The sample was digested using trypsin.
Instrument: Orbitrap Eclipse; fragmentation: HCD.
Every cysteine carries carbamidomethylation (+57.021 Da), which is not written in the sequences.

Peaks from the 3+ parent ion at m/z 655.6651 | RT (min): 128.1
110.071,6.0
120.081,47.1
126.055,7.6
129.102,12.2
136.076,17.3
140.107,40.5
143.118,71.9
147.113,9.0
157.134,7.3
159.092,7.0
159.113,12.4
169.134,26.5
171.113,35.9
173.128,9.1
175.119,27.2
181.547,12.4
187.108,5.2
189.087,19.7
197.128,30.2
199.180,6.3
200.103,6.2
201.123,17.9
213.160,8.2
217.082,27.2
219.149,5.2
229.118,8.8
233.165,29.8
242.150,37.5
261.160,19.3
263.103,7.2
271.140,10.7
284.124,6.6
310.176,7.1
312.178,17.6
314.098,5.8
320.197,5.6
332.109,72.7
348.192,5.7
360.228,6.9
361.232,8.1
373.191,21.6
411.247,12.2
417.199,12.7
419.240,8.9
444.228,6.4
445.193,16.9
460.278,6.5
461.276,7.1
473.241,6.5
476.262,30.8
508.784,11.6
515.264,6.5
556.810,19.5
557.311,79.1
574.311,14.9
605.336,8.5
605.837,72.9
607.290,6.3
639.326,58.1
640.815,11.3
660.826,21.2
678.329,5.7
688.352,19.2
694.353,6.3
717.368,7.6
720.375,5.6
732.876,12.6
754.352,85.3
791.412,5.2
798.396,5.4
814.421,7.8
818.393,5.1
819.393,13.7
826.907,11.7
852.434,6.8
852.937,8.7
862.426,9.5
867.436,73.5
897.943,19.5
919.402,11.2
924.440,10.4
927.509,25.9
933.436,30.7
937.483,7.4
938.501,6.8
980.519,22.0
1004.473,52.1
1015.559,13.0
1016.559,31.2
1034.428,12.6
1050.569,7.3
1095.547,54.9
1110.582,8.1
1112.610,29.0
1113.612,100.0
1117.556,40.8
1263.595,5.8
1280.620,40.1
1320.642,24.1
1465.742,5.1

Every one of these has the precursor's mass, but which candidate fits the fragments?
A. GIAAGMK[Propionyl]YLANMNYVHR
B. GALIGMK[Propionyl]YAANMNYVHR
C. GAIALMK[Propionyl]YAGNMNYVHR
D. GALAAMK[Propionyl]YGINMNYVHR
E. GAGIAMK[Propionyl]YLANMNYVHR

A

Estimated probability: 90%
Matched peaks: imm. H = 110.071, imm. Y = 136.076, a2 = 143.118, b2 = 171.113, y1 = 175.119, AAG internal = 200.103, b3 = 242.150, y2 = 312.178, YLA internal = 348.192, GMK[Propionyl] internal = 373.191, y3 = 411.247, AGMK[Propionyl] internal = 444.228, K[Propionyl]YL internal = 461.276, y4 = 574.311, b12^2+ = 639.326, y10^2+ = 640.815, y5 = 688.352, y11^2+ = 732.876, y12^2+ = 798.396, y6 = 819.393, y13^2+ = 826.907, y14^2+ = 862.426, y15^2+ = 897.943, y7 = 933.436, y8 = 1004.473, y9 = 1117.556, y10-NH3 = 1263.595, y10 = 1280.620